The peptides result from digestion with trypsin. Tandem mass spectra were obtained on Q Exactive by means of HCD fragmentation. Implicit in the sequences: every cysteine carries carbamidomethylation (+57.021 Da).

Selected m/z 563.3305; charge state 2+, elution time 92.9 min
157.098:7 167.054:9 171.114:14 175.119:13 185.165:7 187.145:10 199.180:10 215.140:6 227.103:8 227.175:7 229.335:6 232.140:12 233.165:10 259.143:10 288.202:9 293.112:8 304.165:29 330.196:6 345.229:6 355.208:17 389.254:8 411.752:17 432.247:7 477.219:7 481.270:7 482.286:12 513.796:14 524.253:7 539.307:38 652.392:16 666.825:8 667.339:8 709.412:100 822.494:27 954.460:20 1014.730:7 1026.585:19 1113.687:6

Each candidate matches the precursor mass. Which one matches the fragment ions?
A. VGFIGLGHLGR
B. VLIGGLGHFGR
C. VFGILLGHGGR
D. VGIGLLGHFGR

A (VGFIGLGHLGR).

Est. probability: 99%
Ion assignments:
y1: 175.119
y2: 232.140
y3: 345.229
y4: 482.286
y5: 539.307
y6: 652.392
y7: 709.412
y7²⁺: 355.208
y8: 822.494
y8²⁺: 411.752
y10: 1026.585
y10²⁺: 513.796
b2: 157.098
b3: 304.165
int IG: 171.114